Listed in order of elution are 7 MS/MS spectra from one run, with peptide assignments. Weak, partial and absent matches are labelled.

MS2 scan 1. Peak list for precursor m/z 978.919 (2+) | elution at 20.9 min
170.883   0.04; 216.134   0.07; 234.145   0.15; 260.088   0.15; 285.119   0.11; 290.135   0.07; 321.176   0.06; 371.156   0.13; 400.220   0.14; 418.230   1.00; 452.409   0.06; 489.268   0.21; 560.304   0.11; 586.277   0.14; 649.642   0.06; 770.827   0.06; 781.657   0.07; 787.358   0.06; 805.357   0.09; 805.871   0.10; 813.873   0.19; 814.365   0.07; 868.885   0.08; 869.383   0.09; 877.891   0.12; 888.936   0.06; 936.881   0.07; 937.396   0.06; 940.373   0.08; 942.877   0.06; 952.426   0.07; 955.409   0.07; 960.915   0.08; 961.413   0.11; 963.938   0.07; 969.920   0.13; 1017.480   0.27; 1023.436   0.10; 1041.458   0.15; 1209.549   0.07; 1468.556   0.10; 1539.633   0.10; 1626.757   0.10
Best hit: SDGAPASDSKPGSSEAAPSSK + an aluminium ion in place of three protons (+23.958 Da) (site open) (0.40)
What each peak is:
216.134	y2-H2O
234.145	y2
260.088	b3
321.176	y3
400.220	y4-H2O
418.230	y4
489.268	y5
560.304	y6
805.357	y17-NH3++
813.873	y17++
868.885	y19-H2O++
869.383	y19-NH3++
877.891	y19++
940.373	b10
969.920	precursor-H2O++
1017.480	y11
1468.556	b16
1539.633	b17

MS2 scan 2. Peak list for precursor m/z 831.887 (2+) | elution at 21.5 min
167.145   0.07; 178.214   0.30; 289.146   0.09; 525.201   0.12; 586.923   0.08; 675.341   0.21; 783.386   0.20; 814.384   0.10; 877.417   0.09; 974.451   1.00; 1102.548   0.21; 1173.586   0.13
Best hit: GSSGGSGAKPSDAASEAAR (0.90)
Protein match: Eukaryotic translation initiation factor 4 gamma 1 (EIF4G1, Q04637)
What each peak is:
675.341	y7
974.451	y10
1102.548	y11
1173.586	y12

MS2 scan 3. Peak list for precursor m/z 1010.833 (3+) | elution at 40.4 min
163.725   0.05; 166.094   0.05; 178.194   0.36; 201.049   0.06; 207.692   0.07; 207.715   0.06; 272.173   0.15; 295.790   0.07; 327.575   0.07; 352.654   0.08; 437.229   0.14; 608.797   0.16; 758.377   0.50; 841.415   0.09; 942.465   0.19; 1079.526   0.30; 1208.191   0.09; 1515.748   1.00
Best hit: unknown

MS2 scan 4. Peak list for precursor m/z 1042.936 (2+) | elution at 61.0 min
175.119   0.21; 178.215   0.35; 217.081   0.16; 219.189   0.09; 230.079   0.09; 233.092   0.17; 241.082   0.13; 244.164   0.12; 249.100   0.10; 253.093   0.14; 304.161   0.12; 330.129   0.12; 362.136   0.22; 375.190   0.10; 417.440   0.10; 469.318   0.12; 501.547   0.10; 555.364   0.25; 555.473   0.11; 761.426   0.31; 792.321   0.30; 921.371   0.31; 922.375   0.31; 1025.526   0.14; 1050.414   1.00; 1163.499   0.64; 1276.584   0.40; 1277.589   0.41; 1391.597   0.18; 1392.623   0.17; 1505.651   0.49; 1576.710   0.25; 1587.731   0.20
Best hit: YSEEANN(+0.98)LIEEC(+57.02)EQAER (0.90); or YSEEAN(+0.98)NLIEEC(+57.02)EQAER (0.05)
Protein match: ERO1-like protein alpha (ERO1A, Q96HE7)
What each peak is for the leading candidate:
175.119	y1
217.081	internal SE
230.079	internal NN(+0.98)
233.092	b2-H2O
304.161	y2
330.129	internal EEA
362.136	b3-H2O
792.321	y6
921.371	y7
922.375	b8
1050.414	y8
1163.499	y9
1276.584	y10
1277.589	y10 isotope
1391.597	y11
1505.651	y12

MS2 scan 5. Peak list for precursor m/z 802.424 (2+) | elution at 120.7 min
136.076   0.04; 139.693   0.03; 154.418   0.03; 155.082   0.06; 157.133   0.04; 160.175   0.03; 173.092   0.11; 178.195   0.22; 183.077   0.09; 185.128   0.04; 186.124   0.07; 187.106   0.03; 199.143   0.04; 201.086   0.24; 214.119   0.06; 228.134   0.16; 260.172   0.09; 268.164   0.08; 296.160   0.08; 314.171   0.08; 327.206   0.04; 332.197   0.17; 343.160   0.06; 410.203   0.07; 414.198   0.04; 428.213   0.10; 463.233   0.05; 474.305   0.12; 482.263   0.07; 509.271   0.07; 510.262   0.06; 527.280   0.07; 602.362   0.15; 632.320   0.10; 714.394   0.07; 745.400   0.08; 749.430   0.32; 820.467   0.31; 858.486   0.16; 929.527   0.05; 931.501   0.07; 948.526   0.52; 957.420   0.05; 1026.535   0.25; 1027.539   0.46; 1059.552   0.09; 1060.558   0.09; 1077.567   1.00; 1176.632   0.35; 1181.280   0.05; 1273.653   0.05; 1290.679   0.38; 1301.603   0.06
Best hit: EAINVEQAFQTIAR(+14.02) (0.90)
Protein match: Ras-related protein Rab-7a (RAB7A, P51149)
What each peak is:
157.133	internal AI-CO
173.092	a2
183.077	b2-H2O
185.128	internal AI
186.124	internal NV-CO
201.086	b2
214.119	internal NV
228.134	internal IN
260.172	y2
296.160	b3-H2O
314.171	b3
343.160	internal NVE
410.203	b4-H2O
428.213	b4
474.305	y4
509.271	b5-H2O
527.280	b5
602.362	y5
749.430	y6
820.467	y7
931.501	y8-NH3
948.526	y8
1059.552	y9-H2O
1060.558	y9-H2O isotope
1077.567	y9
1176.632	y10
1273.653	y11-NH3
1290.679	y11

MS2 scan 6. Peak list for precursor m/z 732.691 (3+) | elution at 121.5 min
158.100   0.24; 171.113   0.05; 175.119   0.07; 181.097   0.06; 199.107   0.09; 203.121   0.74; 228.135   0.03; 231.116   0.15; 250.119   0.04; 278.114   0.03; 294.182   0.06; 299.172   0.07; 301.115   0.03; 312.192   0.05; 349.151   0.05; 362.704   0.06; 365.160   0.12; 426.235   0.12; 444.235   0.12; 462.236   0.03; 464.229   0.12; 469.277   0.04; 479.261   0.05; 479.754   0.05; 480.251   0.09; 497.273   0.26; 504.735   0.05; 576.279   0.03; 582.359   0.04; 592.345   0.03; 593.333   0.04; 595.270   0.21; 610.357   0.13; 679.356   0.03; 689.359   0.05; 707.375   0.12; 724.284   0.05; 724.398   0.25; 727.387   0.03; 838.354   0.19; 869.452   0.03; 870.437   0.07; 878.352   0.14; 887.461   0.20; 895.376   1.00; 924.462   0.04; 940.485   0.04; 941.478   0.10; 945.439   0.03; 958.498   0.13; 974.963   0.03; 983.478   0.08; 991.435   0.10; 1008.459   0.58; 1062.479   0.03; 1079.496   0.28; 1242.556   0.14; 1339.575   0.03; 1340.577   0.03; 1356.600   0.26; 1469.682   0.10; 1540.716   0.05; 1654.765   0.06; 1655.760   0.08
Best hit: MVPTINAINYALGNEM(+15.99)VC(+71.04)R (0.75)
What each peak is:
171.113	internal LG
175.119	y1
181.097	internal PT-H2O
199.107	internal PT
203.121	a2
228.135	internal IN
231.116	b2
250.119	internal NY-CO
278.114	internal NY
294.182	internal PTI-H2O
299.172	internal INA
301.115	internal GNE
312.192	internal PTI
349.151	internal NYA
426.235	internal PTIN
462.236	internal AINY
497.273	internal PTINA
504.735	y8++
595.270	y4
610.357	internal PTINAI
727.387	b7
838.354	y6
878.352	y7-NH3
895.376	y7
974.963	y17-NH3++
983.478	y17++
991.435	y8-NH3
1008.459	y8
1062.479	y9-NH3
1079.496	y9
1242.556	y10
1339.575	y11-NH3
1340.577	y11-NH3 isotope
1356.600	y11
1469.682	y12
1540.716	y13
1654.765	y14
1655.760	y14 isotope

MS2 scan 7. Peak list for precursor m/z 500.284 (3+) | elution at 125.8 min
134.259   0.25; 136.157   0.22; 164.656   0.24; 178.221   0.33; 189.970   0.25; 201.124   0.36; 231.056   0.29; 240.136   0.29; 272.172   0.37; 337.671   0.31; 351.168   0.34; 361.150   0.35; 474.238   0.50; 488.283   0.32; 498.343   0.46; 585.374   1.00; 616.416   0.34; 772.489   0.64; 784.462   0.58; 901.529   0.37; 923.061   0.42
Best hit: C(+57.02)SLLLQAQSLLPR (0.99)
Protein match: Receptor for retinol uptake STRA6 (STRA6, Q9BX79)
What each peak is:
272.172	y2
361.150	b3
474.238	b4
498.343	y4
585.374	y5
784.462	y7

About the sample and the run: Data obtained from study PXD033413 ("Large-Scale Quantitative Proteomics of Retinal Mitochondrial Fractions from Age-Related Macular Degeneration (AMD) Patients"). In terms of species, the sample is from Homo sapiens. Recorded for this sample: material: retinal pigment epithelium, organelle-enriched fraction; clinical group: no AMD (Minnesota Grading System stage 1). Digestion: trypsin. The instrument in this experiment was Orbitrap Fusion Lumos.